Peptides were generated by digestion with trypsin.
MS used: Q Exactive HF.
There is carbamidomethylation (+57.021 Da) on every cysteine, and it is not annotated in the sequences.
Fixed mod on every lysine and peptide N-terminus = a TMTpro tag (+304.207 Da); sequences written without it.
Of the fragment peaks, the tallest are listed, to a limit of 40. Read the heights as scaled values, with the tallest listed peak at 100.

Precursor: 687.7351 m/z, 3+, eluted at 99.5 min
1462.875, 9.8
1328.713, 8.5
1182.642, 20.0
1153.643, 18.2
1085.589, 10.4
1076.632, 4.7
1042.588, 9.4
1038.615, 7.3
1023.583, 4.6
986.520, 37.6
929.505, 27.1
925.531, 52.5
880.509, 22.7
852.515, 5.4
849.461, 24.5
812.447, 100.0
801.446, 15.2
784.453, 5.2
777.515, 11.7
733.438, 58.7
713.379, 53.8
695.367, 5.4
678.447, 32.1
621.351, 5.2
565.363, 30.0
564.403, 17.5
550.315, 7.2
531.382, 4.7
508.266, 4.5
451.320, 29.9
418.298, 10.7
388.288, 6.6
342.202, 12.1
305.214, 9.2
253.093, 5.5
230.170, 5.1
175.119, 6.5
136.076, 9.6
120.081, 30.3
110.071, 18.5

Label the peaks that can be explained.
immonium Y at 136.076; tag ion at 305.214; int(LID) at 342.202; y1 at 451.320; b3 at 550.315; y2 at 565.363; y3 at 678.447; b4-H2O at 695.367; b4 at 713.379; y4 at 777.515; a5 at 784.453; b5 at 812.447; b6 at 925.531; y6 at 1023.583; b7 at 1038.615; b8 at 1153.643

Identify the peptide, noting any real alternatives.
SGTYVLIDMVLNK
Confidence in the match: 0.99
Further peaks fit a co-eluting peptide: LLSDFPVHDLIFWR (3+, m/z 688.05): y1 at 175.119; y3 at 508.266; b2 at 531.382; y4 at 621.351; b4 at 733.438; y6 at 849.461; b5 at 880.509; y7 at 986.520; b7 at 1076.632; y8 at 1085.589; y9 at 1182.642; b9 at 1328.713